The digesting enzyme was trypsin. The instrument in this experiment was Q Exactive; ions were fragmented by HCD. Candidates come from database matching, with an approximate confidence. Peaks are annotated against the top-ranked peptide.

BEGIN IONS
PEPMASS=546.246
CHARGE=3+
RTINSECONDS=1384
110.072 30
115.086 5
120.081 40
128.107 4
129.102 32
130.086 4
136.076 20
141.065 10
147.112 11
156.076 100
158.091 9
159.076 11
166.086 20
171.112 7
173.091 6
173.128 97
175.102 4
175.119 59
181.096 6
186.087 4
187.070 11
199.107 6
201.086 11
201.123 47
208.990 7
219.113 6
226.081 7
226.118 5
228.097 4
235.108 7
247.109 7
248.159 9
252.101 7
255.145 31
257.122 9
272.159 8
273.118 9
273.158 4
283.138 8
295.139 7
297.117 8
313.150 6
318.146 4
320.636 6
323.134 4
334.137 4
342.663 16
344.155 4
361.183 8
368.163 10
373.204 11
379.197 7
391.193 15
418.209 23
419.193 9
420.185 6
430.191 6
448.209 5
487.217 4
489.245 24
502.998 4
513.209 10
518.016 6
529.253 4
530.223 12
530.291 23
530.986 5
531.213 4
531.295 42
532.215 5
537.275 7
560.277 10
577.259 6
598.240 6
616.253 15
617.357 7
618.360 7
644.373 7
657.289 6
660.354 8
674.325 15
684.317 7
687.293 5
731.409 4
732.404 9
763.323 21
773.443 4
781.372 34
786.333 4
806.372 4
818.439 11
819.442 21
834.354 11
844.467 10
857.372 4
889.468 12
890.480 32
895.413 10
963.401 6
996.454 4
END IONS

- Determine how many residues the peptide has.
  Number of residues: 15.

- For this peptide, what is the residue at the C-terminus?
  Histidine, written H.

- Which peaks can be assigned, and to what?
  156.076	y1
255.145	y2
418.209	y3
489.245	y4
560.277	y5
674.325	y6
187.070	b2
430.191	b4
487.217	b5
616.253	b6
763.323	b7
834.354	b8
963.401	b9
657.289	y6-NH3
786.333	y7-NH3
857.372	y8-NH3
235.108	b5-H2O++
598.240	b6-H2O
530.223	b10-H2O++
159.076	a2
257.122	internal NAA
334.137	internal GEF
420.185	internal NAAY
110.072	imm(H)
120.081	imm(F)
136.076	imm(Y)

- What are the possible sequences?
  ADDKGEFAENAAYVH
Estimated probability: 0.99

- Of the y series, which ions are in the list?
  y1, y2, y3, y4, y5 and y6.

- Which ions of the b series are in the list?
  b2, b4, b5, b6, b7, b8 and b9.

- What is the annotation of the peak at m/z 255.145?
  You are looking at y2 at m/z 255.145, which corresponds to the last 2 residues (VH), charge 1+.